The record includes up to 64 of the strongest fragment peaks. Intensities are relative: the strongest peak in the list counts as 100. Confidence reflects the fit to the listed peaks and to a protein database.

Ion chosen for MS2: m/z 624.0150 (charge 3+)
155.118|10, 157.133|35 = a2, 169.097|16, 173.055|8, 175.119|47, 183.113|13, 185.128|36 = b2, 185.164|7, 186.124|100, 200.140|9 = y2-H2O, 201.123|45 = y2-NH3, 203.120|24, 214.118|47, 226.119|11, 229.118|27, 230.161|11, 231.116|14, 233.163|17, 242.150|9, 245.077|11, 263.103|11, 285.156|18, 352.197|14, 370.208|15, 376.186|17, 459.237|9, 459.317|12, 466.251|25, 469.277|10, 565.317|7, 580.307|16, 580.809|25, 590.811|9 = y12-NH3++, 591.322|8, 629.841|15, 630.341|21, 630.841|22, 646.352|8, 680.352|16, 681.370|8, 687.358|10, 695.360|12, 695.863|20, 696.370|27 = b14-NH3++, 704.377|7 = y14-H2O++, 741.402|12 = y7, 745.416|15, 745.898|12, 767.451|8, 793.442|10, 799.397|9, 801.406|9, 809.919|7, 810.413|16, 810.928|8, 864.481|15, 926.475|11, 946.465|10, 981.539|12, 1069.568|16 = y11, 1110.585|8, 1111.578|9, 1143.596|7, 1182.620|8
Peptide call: LALFDIQGSLAHAAMLAK
Probability: 0.60
Alternatives: another sequence or form (0.40)

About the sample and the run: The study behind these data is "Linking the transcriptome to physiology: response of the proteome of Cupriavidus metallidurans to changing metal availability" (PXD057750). The sample material stems from Cupriavidus metallidurans CH34. Experimental condition: medium: Tris-buffered mineral salt medium with sodium gluconate. Proteolysis was carried out with trypsin. Acquired on Orbitrap Exploris 480 with HCD.